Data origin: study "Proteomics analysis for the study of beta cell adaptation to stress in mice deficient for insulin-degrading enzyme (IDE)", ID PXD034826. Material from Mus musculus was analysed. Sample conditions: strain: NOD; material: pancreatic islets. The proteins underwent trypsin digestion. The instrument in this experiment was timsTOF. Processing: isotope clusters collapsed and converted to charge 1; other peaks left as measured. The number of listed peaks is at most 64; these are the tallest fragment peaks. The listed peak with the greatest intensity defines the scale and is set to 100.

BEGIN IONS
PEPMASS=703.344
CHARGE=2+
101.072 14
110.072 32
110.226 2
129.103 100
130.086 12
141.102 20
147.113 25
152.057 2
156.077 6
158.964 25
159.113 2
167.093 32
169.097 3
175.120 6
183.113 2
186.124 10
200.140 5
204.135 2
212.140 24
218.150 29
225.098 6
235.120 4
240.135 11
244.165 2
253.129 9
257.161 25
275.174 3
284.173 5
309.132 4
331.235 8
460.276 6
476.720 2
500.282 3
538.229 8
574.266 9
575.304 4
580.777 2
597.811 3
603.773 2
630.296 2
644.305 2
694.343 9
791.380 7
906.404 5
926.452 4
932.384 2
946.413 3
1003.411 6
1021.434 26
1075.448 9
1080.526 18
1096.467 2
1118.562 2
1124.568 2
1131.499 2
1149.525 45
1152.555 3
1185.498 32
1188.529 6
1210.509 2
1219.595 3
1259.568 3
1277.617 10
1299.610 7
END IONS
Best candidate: (cam)-AKKDDTDDEIAK (likely)
Marked peaks: 101.072 (a1); 129.103 (y1-18); 130.086 (y1-17); 147.113 (y1); 200.140 (y2-18); 218.150 (y2); 240.135 (b2-17); 257.161 (b2); 331.235 (y3); 460.276 (y4); 500.282 (b4); 538.229 (b9^2); 575.304 (y5); 630.296 (b11^2); 694.343 (prec-18^2); 791.380 (y7); 906.404 (y8); 946.413 (b8); 1003.411 (y9-18); 1021.434 (y9); 1075.448 (b9); 1149.525 (y10); 1188.529 (b10); 1259.568 (b11); 1277.617 (y11)